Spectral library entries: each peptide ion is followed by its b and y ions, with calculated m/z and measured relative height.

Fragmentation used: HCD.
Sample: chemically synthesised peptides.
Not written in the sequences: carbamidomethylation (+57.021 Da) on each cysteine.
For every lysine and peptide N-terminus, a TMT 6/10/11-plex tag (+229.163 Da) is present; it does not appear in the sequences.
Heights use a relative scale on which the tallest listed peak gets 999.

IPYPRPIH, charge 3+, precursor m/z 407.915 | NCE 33
x=156.077; rel=589; label=y_1
x=269.161; rel=20; label=y_2
x=310.187; rel=60; label=y_5²⁺
x=343.254; rel=999; label=b_1
x=366.214; rel=110; label=y_3
x=428.766; rel=170; label=b_5²⁺
x=440.245; rel=60; label=y_7²⁺
x=440.307; rel=30; label=b_2
x=477.292; rel=150; label=b_6²⁺
x=522.315; rel=30; label=y_4
x=533.834; rel=290; label=b_7²⁺
x=603.370; rel=140; label=b_3
x=619.367; rel=380; label=y_5
x=782.431; rel=30; label=y_6
x=879.484; rel=60; label=y_7

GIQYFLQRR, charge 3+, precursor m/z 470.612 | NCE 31
x=175.119; rel=538; label=y_1
x=286.685; rel=77; label=y_4²⁺
x=287.192; rel=77; label=b_1
x=360.219; rel=77; label=y_5²⁺
x=400.276; rel=423; label=b_2
x=441.751; rel=77; label=y_6²⁺
x=459.279; rel=115; label=y_3
x=505.780; rel=77; label=y_7²⁺
x=528.334; rel=999; label=b_3
x=562.322; rel=38; label=y_8²⁺
x=572.363; rel=154; label=y_4
x=618.359; rel=384; label=b_8²⁺
x=691.398; rel=692; label=b_4
x=719.431; rel=77; label=y_5
x=838.466; rel=230; label=b_5
x=951.550; rel=77; label=b_6
x=1079.609; rel=38; label=b_7

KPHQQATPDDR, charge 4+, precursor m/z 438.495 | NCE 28
x=175.119; rel=230; label=y_1
x=251.616; rel=140; label=y_4²⁺
x=290.146; rel=599; label=y_2
x=317.204; rel=250; label=b_4³⁺
x=359.891; rel=729; label=b_5³⁺
x=383.570; rel=629; label=b_6³⁺
x=411.274; rel=999; label=b_3²⁺
x=417.252; rel=310; label=b_7³⁺
x=475.303; rel=340; label=b_4²⁺
x=487.945; rel=160; label=b_9³⁺
x=502.226; rel=669; label=y_4
x=526.288; rel=80; label=b_10³⁺
x=539.332; rel=170; label=b_5²⁺
x=574.851; rel=140; label=b_6²⁺
x=603.273; rel=180; label=y_5
x=625.375; rel=140; label=b_7²⁺
x=674.310; rel=230; label=y_6
x=802.369; rel=70; label=y_7

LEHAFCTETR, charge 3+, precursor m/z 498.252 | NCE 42
x=175.119; rel=140; label=y_1
x=276.167; rel=250; label=y_2
x=305.182; rel=539; label=b_3²⁺
x=340.700; rel=80; label=b_4²⁺
x=343.254; rel=220; label=b_1
x=405.209; rel=40; label=y_3
x=414.234; rel=10; label=b_5²⁺
x=472.297; rel=999; label=b_2
x=506.257; rel=100; label=y_4
x=609.356; rel=130; label=b_3
x=666.288; rel=150; label=y_5
x=680.393; rel=40; label=b_4
x=813.356; rel=90; label=y_6
x=884.393; rel=50; label=y_7

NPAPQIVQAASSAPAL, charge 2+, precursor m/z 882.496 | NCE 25
x=203.139; rel=37; label=y_2
x=300.192; rel=999; label=y_3
x=344.213; rel=37; label=b_1
x=371.229; rel=111; label=y_4
x=512.303; rel=136; label=b_3
x=737.414; rel=86; label=b_5
x=850.498; rel=284; label=b_6
x=949.567; rel=222; label=b_7
x=1077.625; rel=99; label=b_8
x=1148.662; rel=86; label=b_9
x=1219.700; rel=74; label=b_10
x=1306.732; rel=37; label=b_11
x=1393.764; rel=86; label=b_12
x=1464.801; rel=382; label=b_13

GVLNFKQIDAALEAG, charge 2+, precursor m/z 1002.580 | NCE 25
x=386.260; rel=30; label=b_2
x=499.344; rel=30; label=b_3
x=613.387; rel=20; label=b_4
x=623.390; rel=40; label=b_7²⁺
x=679.932; rel=100; label=b_8²⁺
x=737.445; rel=659; label=b_9²⁺
x=760.456; rel=30; label=b_5
x=772.964; rel=170; label=b_10²⁺
x=808.482; rel=410; label=b_11²⁺
x=865.024; rel=619; label=b_12²⁺
x=929.546; rel=999; label=b_13²⁺
x=965.064; rel=679; label=b_14²⁺
x=1117.713; rel=20; label=b_6
x=1244.705; rel=20; label=y_10
x=1358.856; rel=20; label=b_8
x=1391.773; rel=10; label=y_11
x=1473.883; rel=20; label=b_9
x=1618.900; rel=10; label=y_13

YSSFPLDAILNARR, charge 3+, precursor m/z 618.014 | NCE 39
x=175.119; rel=470; label=y_1
x=201.632; rel=20; label=y_3²⁺
x=258.654; rel=30; label=y_4²⁺
x=315.196; rel=110; label=y_5²⁺
x=331.220; rel=20; label=y_2
x=371.738; rel=80; label=y_6²⁺
x=393.234; rel=120; label=b_1
x=402.257; rel=40; label=y_3
x=407.256; rel=999; label=y_7²⁺
x=464.770; rel=60; label=y_8²⁺
x=480.266; rel=90; label=b_2
x=516.300; rel=120; label=y_4
x=567.298; rel=420; label=b_3
x=569.838; rel=190; label=y_10²⁺
x=629.384; rel=160; label=y_5
x=643.372; rel=40; label=y_11²⁺
x=686.888; rel=40; label=y_12²⁺
x=714.366; rel=899; label=b_4
x=730.404; rel=120; label=y_13²⁺
x=742.468; rel=40; label=y_6
x=811.419; rel=10; label=b_5
x=813.505; rel=90; label=y_7
x=839.462; rel=80; label=b_13²⁺
x=924.503; rel=30; label=b_6
x=928.532; rel=50; label=y_8
x=1039.530; rel=170; label=b_7
x=1110.567; rel=80; label=b_8
x=1138.669; rel=30; label=y_10
x=1223.651; rel=10; label=b_9

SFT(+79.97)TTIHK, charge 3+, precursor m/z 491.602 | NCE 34
x=257.171; rel=999; label=y_2²⁺
x=313.713; rel=130; label=y_3²⁺
x=317.202; rel=30; label=b_1
x=364.237; rel=20; label=y_4²⁺
x=376.276; rel=679; label=y_1
x=414.761; rel=30; label=y_5²⁺
x=464.271; rel=180; label=b_2
x=513.335; rel=829; label=y_2
x=626.419; rel=80; label=y_3
x=727.466; rel=20; label=y_4

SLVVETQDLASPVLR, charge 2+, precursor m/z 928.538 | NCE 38
x=175.119; rel=500; label=y_1
x=288.203; rel=80; label=y_2
x=317.202; rel=739; label=b_1
x=387.271; rel=10; label=y_3
x=430.286; rel=999; label=b_2
x=484.324; rel=240; label=y_4
x=529.355; rel=949; label=b_3
x=571.356; rel=120; label=y_5
x=628.423; rel=490; label=b_4
x=642.393; rel=130; label=y_6
x=755.477; rel=859; label=y_7
x=757.466; rel=380; label=b_5
x=858.513; rel=120; label=b_6
x=870.504; rel=110; label=y_8
x=986.572; rel=60; label=b_7
x=998.563; rel=90; label=y_9
x=1099.611; rel=230; label=y_10
x=1101.599; rel=320; label=b_8
x=1214.683; rel=80; label=b_9
x=1228.653; rel=230; label=y_11
x=1285.720; rel=50; label=b_10
x=1327.722; rel=280; label=y_12
x=1372.752; rel=40; label=b_11
x=1426.790; rel=140; label=y_13
x=1539.874; rel=60; label=y_14

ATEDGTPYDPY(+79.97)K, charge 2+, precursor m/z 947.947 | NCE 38
x=301.207; rel=160; label=b_1
x=376.276; rel=250; label=y_1
x=402.255; rel=90; label=b_2
x=531.298; rel=90; label=b_3
x=619.305; rel=40; label=y_2
x=646.325; rel=380; label=b_4
x=703.346; rel=100; label=b_5
x=716.358; rel=999; label=y_3
x=804.394; rel=190; label=b_6
x=831.385; rel=60; label=y_4
x=1064.510; rel=30; label=b_8
x=1091.501; rel=80; label=y_6
x=1179.537; rel=250; label=b_9
x=1249.570; rel=20; label=y_8

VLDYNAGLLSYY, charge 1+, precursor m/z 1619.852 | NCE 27
x=329.239; rel=70; label=b_1
x=442.323; rel=90; label=b_2
x=557.350; rel=440; label=b_3
x=720.413; rel=180; label=b_4
x=834.456; rel=340; label=b_5
x=900.446; rel=10; label=y_8
x=905.493; rel=470; label=b_6
x=962.514; rel=300; label=b_7
x=1063.510; rel=20; label=y_9
x=1075.599; rel=849; label=b_8
x=1188.683; rel=999; label=b_9
x=1275.715; rel=529; label=b_10
x=1291.620; rel=20; label=y_11
x=1438.778; rel=320; label=b_11

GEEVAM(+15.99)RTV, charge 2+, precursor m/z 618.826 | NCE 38
x=118.086; rel=43; label=y_1
x=219.134; rel=319; label=y_2
x=287.192; rel=130; label=b_1
x=375.235; rel=174; label=y_3
x=416.234; rel=319; label=b_2
x=509.763; rel=319; label=b_7²⁺
x=522.270; rel=14; label=y_4
x=545.277; rel=709; label=b_3
x=560.287; rel=174; label=b_8²⁺
x=593.308; rel=58; label=y_5
x=644.345; rel=840; label=b_4
x=692.376; rel=72; label=y_6
x=715.382; rel=999; label=b_5
x=821.419; rel=43; label=y_7
x=862.418; rel=116; label=b_6
x=1018.519; rel=478; label=b_7

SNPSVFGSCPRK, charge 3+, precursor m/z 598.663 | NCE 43
x=315.218; rel=140; label=y_3²⁺
x=317.202; rel=410; label=b_1
x=376.276; rel=909; label=y_1
x=431.245; rel=999; label=b_2
x=528.298; rel=110; label=b_3
x=540.795; rel=110; label=y_7²⁺
x=615.330; rel=539; label=b_4
x=629.430; rel=60; label=y_3
x=633.845; rel=100; label=y_9²⁺
x=682.371; rel=420; label=y_10²⁺
x=714.398; rel=300; label=b_5
x=739.393; rel=80; label=y_11²⁺
x=789.460; rel=50; label=y_4
x=861.467; rel=100; label=b_6
x=876.492; rel=50; label=y_5
x=918.488; rel=60; label=b_7
x=933.514; rel=200; label=y_6
x=1080.582; rel=200; label=y_7
x=1179.651; rel=60; label=y_8
x=1266.683; rel=60; label=y_9
x=1363.735; rel=90; label=y_10

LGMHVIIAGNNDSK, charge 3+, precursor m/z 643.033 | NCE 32
x=334.691; rel=899; label=b_4²⁺
x=376.276; rel=70; label=y_1
x=384.225; rel=999; label=b_5²⁺
x=400.276; rel=10; label=b_2
x=440.767; rel=529; label=b_6²⁺
x=463.308; rel=240; label=y_2
x=467.743; rel=10; label=y_7²⁺
x=497.309; rel=150; label=b_7²⁺
x=531.316; rel=190; label=b_3
x=532.828; rel=50; label=b_8²⁺
x=561.339; rel=20; label=b_9²⁺
x=578.335; rel=110; label=y_3
x=618.360; rel=10; label=b_10²⁺
x=668.375; rel=300; label=b_4
x=692.378; rel=100; label=y_4
x=767.444; rel=140; label=b_5
x=806.421; rel=90; label=y_5
x=863.442; rel=320; label=y_6
x=880.528; rel=80; label=b_6
x=934.479; rel=280; label=y_7
x=993.612; rel=30; label=b_7
x=1047.563; rel=140; label=y_8
x=1064.649; rel=10; label=b_8
x=1160.647; rel=50; label=y_9